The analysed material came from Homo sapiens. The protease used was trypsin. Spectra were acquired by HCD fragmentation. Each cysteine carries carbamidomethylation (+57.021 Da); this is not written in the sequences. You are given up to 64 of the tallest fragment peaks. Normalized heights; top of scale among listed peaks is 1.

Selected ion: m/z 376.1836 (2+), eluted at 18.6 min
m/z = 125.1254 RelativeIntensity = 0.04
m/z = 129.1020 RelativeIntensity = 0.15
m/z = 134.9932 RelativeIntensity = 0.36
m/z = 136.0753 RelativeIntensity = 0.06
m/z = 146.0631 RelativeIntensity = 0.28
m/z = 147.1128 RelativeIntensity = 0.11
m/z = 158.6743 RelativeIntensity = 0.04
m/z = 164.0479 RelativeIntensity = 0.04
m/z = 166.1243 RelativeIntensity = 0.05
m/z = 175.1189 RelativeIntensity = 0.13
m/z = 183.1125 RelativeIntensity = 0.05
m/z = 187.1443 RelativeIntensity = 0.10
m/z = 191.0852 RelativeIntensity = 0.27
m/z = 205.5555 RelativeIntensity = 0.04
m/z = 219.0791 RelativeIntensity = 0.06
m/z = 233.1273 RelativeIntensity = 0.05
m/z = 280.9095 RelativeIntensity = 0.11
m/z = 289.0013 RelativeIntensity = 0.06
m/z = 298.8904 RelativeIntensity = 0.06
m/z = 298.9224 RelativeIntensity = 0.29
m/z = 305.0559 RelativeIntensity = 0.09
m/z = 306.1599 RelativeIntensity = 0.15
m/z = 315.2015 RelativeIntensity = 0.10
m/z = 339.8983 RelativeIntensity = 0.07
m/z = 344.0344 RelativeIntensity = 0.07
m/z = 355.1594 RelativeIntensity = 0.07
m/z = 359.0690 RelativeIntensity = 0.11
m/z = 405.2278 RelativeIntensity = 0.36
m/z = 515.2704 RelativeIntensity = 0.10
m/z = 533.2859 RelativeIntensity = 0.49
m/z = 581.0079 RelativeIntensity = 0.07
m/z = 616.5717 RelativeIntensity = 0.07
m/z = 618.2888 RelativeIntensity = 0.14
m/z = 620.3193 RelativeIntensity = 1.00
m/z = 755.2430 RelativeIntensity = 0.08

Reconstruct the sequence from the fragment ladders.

The neutral mass calculated from the precursor m/z 376.1836 and charge 2+ is 750.353 Da.

In the y series, reading runs from the C-terminus and begins at water plus a proton (19.018):
y1 175.1189: +156.1011 = R
y2 306.1599: +131.0410 = M
y3 405.2278: +99.0679 = V
y4 533.2859: +128.0581 = Q
y5 620.3193: +87.0334 = S
From: last y ion; to: whole peptide (MH+); difference: 131.04 = M

For the matched peptide, MSQVMR, the calculated mass is 750.352 Da.

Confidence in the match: 0.99
What each peak is: 620.3193 y5, 533.2859 y4, 405.2278 y3, 191.0852 a2, 306.1599 y2, 175.1189 y1, 219.0791 b2